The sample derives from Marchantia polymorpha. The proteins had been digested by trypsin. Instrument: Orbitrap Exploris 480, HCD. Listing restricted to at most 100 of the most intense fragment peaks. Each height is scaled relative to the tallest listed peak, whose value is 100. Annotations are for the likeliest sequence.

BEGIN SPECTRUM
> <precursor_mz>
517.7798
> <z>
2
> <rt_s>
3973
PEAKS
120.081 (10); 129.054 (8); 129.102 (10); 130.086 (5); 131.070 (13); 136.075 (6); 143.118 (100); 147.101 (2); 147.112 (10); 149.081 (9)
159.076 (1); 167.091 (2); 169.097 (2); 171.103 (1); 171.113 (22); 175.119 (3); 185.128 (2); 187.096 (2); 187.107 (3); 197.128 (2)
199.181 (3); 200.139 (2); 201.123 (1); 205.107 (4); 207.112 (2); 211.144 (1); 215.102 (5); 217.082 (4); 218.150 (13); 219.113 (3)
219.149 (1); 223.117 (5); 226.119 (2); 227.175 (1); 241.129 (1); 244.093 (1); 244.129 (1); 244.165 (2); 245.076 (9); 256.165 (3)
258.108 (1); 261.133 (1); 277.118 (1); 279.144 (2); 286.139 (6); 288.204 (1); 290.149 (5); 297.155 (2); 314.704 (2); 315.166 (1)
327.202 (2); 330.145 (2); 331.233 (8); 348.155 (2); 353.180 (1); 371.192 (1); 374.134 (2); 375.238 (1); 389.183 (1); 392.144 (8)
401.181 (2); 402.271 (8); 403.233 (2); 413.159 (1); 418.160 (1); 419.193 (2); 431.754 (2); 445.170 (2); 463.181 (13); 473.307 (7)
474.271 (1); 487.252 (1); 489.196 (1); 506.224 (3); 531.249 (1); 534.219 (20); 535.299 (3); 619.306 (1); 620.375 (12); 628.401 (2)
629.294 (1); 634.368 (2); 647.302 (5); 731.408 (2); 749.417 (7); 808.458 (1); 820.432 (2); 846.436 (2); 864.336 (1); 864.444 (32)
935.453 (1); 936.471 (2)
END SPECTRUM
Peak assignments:
| m/z | ion |
|---|---|
| 143.118 | a2 |
| 864.444 | y8 |
| 171.113 | b2 |
| 218.150 | y2 |
| 463.181 | internal DEFA |
| 620.375 | y6 |
| 120.081 | immonium F |
| 147.112 | y1 |
| 129.102 | y1-H2O |
| 245.076 | internal DE |
| 331.233 | y3 |
| 402.271 | y4 |
| 392.144 | internal DEF |
| 749.417 | y7 |
| 473.307 | y5 |
| 286.139 | b3 |
| 215.102 | internal VD |
| 290.149 | internal FAA |
| 130.086 | y1-NH3 |
| 217.082 | internal DE-CO |
| 187.107 | internal VD-CO |
| 256.165 | internal AAI |
| 219.113 | internal FA |
| 419.193 | internal EFAA |
| 731.408 | y7-H2O |
| 200.139 | y2-H2O |
| 846.436 | y8-H2O |
| 403.233 | internal FAAI |
| 185.128 | internal AI |
| 327.202 | internal AAIA |
| 330.145 | internal EFA-H2O |
| 348.155 | internal EFA |
| 374.134 | internal DEF-H2O |
| 201.123 | y2-NH3 |
| 277.118 | internal EF |
Possible sequences:
* AVDEFAAIAK [firm]
Molecular formula: C47H75N11O15 | Explained intensity: 69% | Observed mass: 1033.545 Da | Termini: one end was not made by the enzyme